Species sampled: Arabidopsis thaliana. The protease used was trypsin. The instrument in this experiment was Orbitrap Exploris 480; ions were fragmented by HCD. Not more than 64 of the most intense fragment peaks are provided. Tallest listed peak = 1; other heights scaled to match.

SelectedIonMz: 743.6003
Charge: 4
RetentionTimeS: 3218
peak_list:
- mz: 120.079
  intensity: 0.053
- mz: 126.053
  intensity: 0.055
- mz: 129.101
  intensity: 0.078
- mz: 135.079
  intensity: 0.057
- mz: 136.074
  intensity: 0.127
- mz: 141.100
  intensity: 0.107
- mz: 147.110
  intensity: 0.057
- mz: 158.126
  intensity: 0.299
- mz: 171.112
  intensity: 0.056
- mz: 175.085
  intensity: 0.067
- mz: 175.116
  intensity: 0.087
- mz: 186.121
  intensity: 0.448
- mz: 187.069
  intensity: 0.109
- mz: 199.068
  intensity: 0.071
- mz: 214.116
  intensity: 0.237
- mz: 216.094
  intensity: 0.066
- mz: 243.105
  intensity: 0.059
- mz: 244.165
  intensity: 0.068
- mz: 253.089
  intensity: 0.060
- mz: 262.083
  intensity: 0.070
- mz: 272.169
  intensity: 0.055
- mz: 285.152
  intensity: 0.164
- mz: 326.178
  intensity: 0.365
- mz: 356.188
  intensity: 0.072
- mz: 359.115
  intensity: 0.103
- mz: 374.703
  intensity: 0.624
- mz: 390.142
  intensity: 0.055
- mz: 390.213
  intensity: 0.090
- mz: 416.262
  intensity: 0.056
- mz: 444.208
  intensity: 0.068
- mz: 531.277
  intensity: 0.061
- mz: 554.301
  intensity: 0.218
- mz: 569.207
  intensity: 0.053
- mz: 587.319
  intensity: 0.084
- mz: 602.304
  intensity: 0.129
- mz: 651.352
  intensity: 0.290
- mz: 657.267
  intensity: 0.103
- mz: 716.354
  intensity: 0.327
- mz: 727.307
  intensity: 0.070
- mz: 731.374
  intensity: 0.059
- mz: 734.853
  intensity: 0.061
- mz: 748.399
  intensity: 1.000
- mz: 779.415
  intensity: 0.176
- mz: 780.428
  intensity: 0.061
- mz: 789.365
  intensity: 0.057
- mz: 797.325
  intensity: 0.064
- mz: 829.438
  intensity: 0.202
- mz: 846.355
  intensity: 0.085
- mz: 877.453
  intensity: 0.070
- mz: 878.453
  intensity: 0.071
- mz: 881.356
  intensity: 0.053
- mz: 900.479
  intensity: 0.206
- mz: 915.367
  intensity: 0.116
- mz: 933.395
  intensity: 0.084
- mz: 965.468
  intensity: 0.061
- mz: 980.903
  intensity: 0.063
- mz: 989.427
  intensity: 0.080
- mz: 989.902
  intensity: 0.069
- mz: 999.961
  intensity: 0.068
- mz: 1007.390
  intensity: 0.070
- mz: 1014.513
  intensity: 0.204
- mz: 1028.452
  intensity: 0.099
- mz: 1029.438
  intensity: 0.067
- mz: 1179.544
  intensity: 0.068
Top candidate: NVAASQDDNIVLM[Oxidation]NQYNTSEPPPNAPR - 0.90
Modifications: oxidation on M13; Monoisotopic mass: 2970.3778 Da; Precursor error: -1.9 ppm; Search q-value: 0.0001; Neutral mass: 2970.372 Da
Annotated peaks:
  136.074 imm Y
  171.112 internal-VA
  175.116 y1
  186.121 a2
  214.116 b2
  216.094 internal-SQ
  243.105 internal-NQ
  262.083 internal-M[Oxidation]N
  272.169 y2
  285.152 b3
  326.178 y6++
  356.188 b4
  359.115 internal-QDD
  374.703 y7++
  554.301 y5
  651.352 y6
  731.374 y7-NH3
  748.399 y7
  915.367 b9
  1028.452 b10